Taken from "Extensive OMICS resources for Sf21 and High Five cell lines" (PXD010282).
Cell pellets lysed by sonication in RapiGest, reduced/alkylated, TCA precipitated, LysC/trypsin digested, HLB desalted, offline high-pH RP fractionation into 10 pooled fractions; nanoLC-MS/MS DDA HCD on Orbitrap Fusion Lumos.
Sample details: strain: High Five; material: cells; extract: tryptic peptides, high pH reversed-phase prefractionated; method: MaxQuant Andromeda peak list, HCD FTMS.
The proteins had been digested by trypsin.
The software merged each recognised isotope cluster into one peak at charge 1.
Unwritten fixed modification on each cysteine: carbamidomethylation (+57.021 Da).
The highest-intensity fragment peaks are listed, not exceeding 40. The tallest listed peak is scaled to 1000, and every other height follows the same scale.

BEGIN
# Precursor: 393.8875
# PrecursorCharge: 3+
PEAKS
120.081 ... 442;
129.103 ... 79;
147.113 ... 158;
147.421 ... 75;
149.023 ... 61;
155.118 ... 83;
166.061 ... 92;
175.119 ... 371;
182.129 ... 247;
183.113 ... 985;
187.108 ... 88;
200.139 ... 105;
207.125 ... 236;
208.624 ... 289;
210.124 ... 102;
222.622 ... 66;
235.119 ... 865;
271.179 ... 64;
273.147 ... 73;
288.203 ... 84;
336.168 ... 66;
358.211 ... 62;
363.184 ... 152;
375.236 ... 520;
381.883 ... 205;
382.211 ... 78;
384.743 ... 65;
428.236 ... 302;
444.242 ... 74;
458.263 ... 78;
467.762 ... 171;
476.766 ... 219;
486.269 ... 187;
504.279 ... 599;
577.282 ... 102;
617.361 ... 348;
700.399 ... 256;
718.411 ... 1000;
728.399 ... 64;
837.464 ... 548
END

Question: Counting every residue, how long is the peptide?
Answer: 10 residues in total.

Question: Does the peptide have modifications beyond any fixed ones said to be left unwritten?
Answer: Nope.

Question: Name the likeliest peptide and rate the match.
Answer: QVPHTLESLR, probability 0.99

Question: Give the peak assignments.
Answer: {"175.119": "y1", "288.203": "y2", "375.236": "y3", "504.279": "y4", "617.361": "y5", "718.411": "y6", "428.236": "y7(2+)", "476.766": "y8(2+)", "271.179": "y2-17", "358.211": "y3-17", "486.269": "y4-18", "700.399": "y6-18", "837.464": "y7-18", "467.762": "y8-18(2+)", "210.124": "b2-18", "222.622": "b4-18(2+)", "273.147": "b5-18(2+)", "200.139": "a2", "207.125": "int. PH-28", "235.119": "int. PH", "336.168": "int. PHT"}

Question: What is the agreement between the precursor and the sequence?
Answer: theoretical_mz=393.8875; error=-0.1 ppm.

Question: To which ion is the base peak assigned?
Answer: m/z 718.411 is y6: the last 6 residues (TLESLR), charge 1+.